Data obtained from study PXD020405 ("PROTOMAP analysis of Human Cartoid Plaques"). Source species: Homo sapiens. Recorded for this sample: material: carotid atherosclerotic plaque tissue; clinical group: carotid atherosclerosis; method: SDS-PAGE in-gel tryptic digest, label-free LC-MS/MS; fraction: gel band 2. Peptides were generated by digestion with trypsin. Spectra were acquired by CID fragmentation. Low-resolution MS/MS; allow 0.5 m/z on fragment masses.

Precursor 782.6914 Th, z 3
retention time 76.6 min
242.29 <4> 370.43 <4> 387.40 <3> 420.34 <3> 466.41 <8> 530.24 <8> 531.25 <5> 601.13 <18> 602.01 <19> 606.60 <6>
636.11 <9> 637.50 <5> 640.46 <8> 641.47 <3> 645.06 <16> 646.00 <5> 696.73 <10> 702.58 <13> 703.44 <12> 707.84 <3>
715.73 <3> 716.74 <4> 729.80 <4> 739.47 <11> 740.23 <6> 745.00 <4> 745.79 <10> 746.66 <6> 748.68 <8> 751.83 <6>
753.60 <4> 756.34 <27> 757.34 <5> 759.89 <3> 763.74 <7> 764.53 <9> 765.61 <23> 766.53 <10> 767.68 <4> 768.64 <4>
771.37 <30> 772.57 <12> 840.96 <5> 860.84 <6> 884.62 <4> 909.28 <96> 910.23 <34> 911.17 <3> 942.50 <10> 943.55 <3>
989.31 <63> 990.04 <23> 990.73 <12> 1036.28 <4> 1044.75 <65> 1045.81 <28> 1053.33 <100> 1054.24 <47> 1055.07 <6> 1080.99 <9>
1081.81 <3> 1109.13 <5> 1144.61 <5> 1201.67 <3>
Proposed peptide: IQQC(cam)PGTETAEYQSLC(pam)PHGR, probability 40%
Observed mass: 2345.052 Da
Fragment assignments:
466.41  y4
640.46  y5
716.74  y12++
909.28  y16++
1053.33  y18++
702.58  y18+++
242.29  b2
530.24  b4
989.31  y17++ or b17++
641.47  y5 isotope